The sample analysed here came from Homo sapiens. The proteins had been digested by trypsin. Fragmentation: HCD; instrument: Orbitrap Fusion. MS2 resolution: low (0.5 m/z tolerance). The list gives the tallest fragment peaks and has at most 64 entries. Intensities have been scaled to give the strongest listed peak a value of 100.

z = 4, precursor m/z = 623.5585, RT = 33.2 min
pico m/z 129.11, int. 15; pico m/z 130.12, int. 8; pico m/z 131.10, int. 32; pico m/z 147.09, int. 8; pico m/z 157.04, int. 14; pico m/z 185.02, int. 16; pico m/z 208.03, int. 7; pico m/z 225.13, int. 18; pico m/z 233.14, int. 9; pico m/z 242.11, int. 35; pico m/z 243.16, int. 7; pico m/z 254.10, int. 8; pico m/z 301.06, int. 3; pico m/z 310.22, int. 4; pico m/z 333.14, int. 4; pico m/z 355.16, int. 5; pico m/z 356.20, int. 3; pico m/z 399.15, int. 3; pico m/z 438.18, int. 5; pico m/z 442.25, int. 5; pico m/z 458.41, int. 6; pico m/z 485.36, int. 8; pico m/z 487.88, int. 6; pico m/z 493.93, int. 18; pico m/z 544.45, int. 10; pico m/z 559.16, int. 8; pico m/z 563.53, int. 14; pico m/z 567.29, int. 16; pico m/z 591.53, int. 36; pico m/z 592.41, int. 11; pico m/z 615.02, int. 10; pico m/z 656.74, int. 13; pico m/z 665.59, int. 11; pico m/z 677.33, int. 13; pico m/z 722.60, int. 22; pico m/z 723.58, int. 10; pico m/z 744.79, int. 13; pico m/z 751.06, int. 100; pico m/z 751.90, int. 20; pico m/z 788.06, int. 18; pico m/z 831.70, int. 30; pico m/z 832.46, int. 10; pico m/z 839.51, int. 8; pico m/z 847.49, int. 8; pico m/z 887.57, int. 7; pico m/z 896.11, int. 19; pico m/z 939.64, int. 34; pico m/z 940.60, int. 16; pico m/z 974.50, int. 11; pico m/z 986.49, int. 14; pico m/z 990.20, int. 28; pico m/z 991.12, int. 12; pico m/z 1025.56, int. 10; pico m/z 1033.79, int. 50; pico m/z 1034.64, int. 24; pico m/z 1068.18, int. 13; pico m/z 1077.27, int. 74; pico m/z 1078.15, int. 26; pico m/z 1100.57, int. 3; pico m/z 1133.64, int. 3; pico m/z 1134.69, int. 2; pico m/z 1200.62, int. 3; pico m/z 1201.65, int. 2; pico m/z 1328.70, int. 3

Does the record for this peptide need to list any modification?
No, none.

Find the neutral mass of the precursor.
Neutral mass = 4 × (m/z − 1.00728) = 2490.205 Da.

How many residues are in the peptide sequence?
Its length is 22 residues.

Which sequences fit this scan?
LQPSSTSESMDQLLNKNREGEK, very strong

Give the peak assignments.
147.09 y1, 333.14 y3, 974.50 y8, 487.88 y8(2+), 544.45 y9(2+), 1200.62 y10, 1328.70 y11, 722.60 y12(2+), 788.06 y13(2+), 831.70 y14(2+), 896.11 y15(2+), 939.64 y16(2+), 990.20 y17(2+), 1033.79 y18(2+), 1077.27 y19(2+), 751.06 y20(3+), 242.11 b2, 129.11 y1-18, 1068.18 y19-18(2+), 225.13 b2-17, 485.36 a5

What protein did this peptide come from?
Ataxin-2 (ATXN2, Q99700), residues 806 to 827.

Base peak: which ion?
Ion: y20(3+). m/z: 751.06. Corresponds to the last 20 residues (PSSTSESMDQLLNKNREGEK), charge 3+.